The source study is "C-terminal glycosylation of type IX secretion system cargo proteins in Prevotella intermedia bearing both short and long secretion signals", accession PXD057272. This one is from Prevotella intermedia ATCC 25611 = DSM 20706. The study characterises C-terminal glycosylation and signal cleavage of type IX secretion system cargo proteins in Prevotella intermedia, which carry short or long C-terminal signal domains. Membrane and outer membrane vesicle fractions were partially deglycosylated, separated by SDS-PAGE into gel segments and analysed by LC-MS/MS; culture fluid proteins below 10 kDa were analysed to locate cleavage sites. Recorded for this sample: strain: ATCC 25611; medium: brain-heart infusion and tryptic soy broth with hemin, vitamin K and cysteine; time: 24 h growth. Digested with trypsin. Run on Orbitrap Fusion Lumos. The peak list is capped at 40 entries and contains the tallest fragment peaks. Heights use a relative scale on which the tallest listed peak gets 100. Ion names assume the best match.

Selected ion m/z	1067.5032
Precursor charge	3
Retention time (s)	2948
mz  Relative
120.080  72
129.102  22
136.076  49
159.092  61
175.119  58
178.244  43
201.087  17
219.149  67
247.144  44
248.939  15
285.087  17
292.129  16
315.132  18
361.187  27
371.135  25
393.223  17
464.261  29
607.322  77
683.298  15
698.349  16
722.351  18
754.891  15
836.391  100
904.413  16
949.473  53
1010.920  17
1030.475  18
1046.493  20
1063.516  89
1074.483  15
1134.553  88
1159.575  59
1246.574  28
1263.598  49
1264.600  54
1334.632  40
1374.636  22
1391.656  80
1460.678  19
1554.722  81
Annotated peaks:
  836.39 y7
  1063.52 y9
  1134.55 y10
  1554.72 y14
  1391.66 y13
  607.32 y5
  120.08 immonium F
  219.15 a2
  159.09 immonium W
  1159.58 b10
  175.12 y1
  1264.60 y11 isotope
  949.47 y8
  136.08 immonium Y
  1263.60 y11
  247.14 b2
  1334.63 y12
  464.26 y4
  1246.57 y11-NH3
  361.19 b3
  1374.64 y13-NH3
  1046.49 b9
  1460.68 b12
  315.13 int(NAE)
  722.35 y6
  393.22 y3
  201.09 int(AE)
  292.13 int(YGA)
Top hit: FVNAENNKELWDSVYGAEANINDE[Methyl]AAFR, high, 90%
Modifications: methylation on E24 | Molecular formula: C141H206N38O48 | Precursor error: +1.0 ppm | Matched intensity: 85% | Bonds covered: 18 of 27 | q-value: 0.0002 | Neutral mass: 3199.488 Da